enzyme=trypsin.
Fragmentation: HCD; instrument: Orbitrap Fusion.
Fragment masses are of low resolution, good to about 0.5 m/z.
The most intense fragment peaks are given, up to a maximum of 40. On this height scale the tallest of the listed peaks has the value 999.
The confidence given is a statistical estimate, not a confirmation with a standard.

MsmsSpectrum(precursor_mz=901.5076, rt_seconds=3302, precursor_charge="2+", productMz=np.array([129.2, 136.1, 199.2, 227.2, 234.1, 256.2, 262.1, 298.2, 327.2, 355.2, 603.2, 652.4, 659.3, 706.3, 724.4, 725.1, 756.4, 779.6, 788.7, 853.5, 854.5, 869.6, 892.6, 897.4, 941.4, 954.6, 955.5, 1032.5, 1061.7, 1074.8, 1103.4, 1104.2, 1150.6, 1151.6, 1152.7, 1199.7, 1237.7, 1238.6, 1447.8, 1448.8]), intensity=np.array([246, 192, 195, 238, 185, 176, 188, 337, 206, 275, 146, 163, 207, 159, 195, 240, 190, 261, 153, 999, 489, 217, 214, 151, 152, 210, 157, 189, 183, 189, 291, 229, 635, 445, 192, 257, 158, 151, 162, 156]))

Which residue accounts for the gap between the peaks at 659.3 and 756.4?
For a gap of 97.1, the match is proline (P), with residue mass 97.1.

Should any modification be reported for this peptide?
No modification to report.

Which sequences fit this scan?
LLQPLSPVTPPPPSSGSK
Probability correct: 99%

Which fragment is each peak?
199.2: a2 | 227.2: b2 | 234.1: y2 | 327.2: a3 | 355.2: b3 | 652.4: b6 | 659.3: y7 | 724.4: y15^2+ | 756.4: y8 | 779.6: y16-18^2+ | 788.7: y16^2+ | 853.5: y9 | 854.5: y9 isotope | 892.6: parent-18^2+ | 954.6: y10 | 955.5: y10 isotope | 1150.6: y12 | 1151.6: y12 isotope | 1237.7: y13 | 1238.6: y13 isotope | 1447.8: y15 | 1448.8: y15 isotope

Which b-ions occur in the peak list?
b2, b3 and b6.

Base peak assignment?
The ion y9 accounts for m/z 853.5: the last 9 residues (PPPPSSGSK), charge 1+.

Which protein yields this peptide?
Histone-lysine N-methyltransferase SETD5 (Setd5, Q5XJV7), residues 847 to 864.

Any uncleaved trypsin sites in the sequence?
None present.